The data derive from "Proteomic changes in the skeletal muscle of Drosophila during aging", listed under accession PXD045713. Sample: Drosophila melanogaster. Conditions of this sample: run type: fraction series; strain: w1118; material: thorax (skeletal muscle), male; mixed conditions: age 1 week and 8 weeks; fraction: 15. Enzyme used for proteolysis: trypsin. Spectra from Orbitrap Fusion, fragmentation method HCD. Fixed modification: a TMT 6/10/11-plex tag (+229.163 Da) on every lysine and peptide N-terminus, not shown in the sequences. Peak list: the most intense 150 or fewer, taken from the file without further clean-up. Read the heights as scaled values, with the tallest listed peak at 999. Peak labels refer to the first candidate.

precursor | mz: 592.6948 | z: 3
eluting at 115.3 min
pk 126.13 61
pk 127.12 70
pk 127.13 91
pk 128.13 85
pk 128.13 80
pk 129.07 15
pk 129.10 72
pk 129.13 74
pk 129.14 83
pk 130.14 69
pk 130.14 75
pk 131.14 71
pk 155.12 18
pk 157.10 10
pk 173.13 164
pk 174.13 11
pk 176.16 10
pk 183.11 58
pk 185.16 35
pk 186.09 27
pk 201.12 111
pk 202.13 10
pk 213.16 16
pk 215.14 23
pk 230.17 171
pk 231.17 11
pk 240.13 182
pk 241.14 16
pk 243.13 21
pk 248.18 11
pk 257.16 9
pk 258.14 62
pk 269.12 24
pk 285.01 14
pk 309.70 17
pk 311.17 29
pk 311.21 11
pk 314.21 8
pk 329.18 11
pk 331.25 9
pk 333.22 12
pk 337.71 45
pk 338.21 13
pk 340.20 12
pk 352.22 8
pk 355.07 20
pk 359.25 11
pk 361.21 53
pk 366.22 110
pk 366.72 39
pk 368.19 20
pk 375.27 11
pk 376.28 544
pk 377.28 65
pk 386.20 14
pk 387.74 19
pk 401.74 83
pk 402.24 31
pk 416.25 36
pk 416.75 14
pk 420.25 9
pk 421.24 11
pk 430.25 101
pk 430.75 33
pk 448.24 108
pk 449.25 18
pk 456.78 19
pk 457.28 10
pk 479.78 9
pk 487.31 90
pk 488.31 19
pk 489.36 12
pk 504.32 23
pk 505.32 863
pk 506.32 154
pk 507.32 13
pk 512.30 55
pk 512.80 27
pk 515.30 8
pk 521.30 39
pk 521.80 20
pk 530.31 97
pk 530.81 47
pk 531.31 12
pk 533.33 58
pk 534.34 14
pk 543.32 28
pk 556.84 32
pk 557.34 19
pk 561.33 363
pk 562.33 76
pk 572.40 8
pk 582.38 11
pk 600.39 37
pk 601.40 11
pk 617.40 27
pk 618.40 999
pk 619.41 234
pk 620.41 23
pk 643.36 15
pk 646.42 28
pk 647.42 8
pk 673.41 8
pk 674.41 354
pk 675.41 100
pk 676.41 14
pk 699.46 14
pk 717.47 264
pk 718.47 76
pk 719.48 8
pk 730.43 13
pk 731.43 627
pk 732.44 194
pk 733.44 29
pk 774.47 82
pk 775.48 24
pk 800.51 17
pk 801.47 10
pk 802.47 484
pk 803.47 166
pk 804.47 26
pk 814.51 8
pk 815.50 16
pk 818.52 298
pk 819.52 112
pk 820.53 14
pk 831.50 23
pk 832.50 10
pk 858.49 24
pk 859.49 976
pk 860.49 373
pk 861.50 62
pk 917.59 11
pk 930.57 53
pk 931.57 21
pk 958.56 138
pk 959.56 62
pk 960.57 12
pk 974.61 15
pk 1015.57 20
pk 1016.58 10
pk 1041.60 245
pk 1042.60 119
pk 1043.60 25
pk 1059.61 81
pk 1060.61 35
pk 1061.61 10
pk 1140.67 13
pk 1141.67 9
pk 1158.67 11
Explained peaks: 376.28 y1 +K; 505.32 y2 +E; 618.40 y3 +L; 309.70 y3^2; 717.47 y4 +V; 818.52 y5 +T; 917.59 y6 +V; 974.61 y7 +G; 361.21 b1 +M; 448.24 b2 +S; 561.33 b3 +L; 674.41 b4 +L; 731.43 b5 +G; 802.47 b6 +A; 859.49 b7 +G; 958.56 b8 +V; 1059.61 b9 +T; 1158.67 b10 +V; 359.25 y1-NH3; 487.31 y2-H2O; 600.39 y3-H2O; 699.46 y4-H2O; 800.51 y5-H2O; 543.32 b3-H2O; 1041.60 b9-H2O; 1140.67 b10-H2O; 333.22 a1; 420.25 a2; 533.33 a3; 646.42 a4; 774.47 a6; 831.50 a7; 930.57 a8; 129.07 int GA; 129.10 int GV-CO; 157.10 int GV; 173.13 int SL-CO; 183.11 int SL-H2O; 185.16 int VL-CO; 186.09 int GAG; 201.12 int SL; 213.16 int VL; 215.14 int LE-CO; 240.13 int GVT-H2O; 243.13 int LE; 258.14 int GVT; 314.21 int SLL; 329.18 int AGVT; 230.17 whole tag; 126.13 reporter ion; 127.12 reporter ion; 127.13 reporter ion; 128.13 reporter ion; 128.13 reporter ion; 129.13 reporter ion; 129.14 reporter ion; 130.14 reporter ion; 130.14 reporter ion; 131.14 reporter ion; 174.13 int SL-CO isotope; 202.13 int SL isotope; 231.17 whole tag isotope; 241.14 int GVT-H2O isotope; 377.28 y1 isotope; 449.25 b2 isotope; 488.31 y2-H2O isotope; 506.32 y2 isotope; 507.32 y2 2nd isotope; 534.34 a3 isotope; 562.33 b3 isotope; 601.40 y3-H2O isotope; 619.41 y3 isotope; 620.41 y3 2nd isotope; 647.42 a4 isotope; 675.41 b4 isotope; 676.41 b4 2nd isotope; 718.47 y4 isotope; 719.48 y4 2nd isotope; 732.44 b5 isotope; 733.44 b5 2nd isotope; 775.48 a6 isotope; 803.47 b6 isotope; 804.47 b6 2nd isotope; 819.52 y5 isotope; 820.53 y5 2nd isotope; 832.50 a7 isotope; 860.49 b7 isotope; 861.50 b7 2nd isotope; 931.57 a8 isotope; 959.56 b8 isotope; 960.57 b8 2nd isotope; 1042.60 b9-H2O isotope; 1043.60 b9-H2O 2nd isotope; 1060.61 b9 isotope; 1061.61 b9 2nd isotope; 1141.67 b10-H2O isotope
Likeliest peptide: MSLLGAGVTVLEK - high, 99%
PTMs: only the fixed ones
Monoisotopic mass: 1775.0632 Da
Precursor error: -0.4 ppm
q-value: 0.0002
Source protein: ATP-dependent (S)-NAD(P)H-hydrate dehydratase (Naxd, Q9VVW8)
Order not shown by the fragments: none